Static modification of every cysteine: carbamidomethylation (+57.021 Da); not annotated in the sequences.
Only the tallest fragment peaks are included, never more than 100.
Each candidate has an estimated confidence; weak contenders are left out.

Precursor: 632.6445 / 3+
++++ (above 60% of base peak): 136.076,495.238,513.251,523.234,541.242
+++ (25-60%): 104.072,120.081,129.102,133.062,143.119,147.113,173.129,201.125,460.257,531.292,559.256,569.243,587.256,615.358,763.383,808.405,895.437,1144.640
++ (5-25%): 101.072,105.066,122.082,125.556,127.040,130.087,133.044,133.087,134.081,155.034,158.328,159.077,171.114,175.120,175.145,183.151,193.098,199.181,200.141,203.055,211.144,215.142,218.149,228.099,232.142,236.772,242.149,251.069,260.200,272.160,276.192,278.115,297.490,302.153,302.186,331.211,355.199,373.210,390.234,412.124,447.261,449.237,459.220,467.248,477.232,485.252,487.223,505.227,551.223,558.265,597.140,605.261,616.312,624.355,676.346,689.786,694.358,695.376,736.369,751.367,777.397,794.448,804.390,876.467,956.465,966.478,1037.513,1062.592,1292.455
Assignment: TGLTPLM(ox)EAASGGYAEVGR
Match confidence: very strong
Mods: oxidation on M7; Formula: C80H130N22O29S; Precursor mass error: +1.2 ppm; Matched intensity: 20%; Observed mass: 1894.912 Da; Stretches of unproven order: T1-G2, P5-E8
Fragment assignments: y1 +R = 175.120, y2 +G = 232.142, y3 +V = 331.211, y4 +E = 460.257, y5 +A = 531.292, y6 +Y = 694.358, y7 +G = 751.367, y8 +G = 808.405, y9 +S = 895.437, y10 +A = 966.478, y11 +A = 1037.513, b2 +TG = 159.077, b3 +L = 272.160, b4 +T = 373.210, y6-H2O = 676.346, y16-NH3++ = 804.390, b4-H2O = 355.199, imm Y = 136.076

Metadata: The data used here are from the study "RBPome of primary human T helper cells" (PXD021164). The origin of the sample is Homo sapiens. Experimental condition: material: induced regulatory CD4+ T cells; treatment: UV crosslinking; extract: oligo-dT RNA interactome capture eluate, RNase treated. Cleavage enzyme: trypsin. Peptides were fragmented with HCD and the spectra were recorded on Q Exactive HF.